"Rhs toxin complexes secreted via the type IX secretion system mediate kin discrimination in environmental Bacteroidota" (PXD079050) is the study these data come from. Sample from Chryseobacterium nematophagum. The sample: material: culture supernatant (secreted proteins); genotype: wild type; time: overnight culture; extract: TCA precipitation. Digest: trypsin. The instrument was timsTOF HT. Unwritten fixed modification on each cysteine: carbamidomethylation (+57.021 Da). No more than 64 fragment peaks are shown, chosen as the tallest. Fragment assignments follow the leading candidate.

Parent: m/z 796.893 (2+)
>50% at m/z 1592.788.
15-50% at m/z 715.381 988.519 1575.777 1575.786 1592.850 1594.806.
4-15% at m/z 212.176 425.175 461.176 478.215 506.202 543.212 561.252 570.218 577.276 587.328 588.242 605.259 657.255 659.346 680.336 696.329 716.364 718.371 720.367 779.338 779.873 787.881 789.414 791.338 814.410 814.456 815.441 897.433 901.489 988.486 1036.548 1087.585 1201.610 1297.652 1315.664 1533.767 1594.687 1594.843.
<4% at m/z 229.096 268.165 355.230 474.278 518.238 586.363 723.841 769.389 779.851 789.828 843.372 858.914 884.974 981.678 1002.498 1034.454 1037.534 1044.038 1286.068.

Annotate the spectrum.
587.328: y5
715.381: y6
814.456: y7
901.489: y8
988.519: y9
1087.585: y10
1201.610: y11
1315.664: y13
506.202: b5
605.259: b6
779.338: b8
1297.652: y13-H2O
588.242: b6-NH3
577.276: a6
787.881: precursor-H2O++
1592.788: precursor

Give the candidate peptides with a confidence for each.
YNGGNVSSVQNALNR, secure, 99%

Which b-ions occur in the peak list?
b5, b6 and b8.

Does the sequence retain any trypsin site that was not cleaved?
None were missed.

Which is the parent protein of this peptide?
Imidazole glycerol phosphate synthase subunit HisH (hisH, A0A3M7LBF8), residues 7 to 21.

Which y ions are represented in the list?
y5, y6, y7, y8, y9, y10, y11 and y13.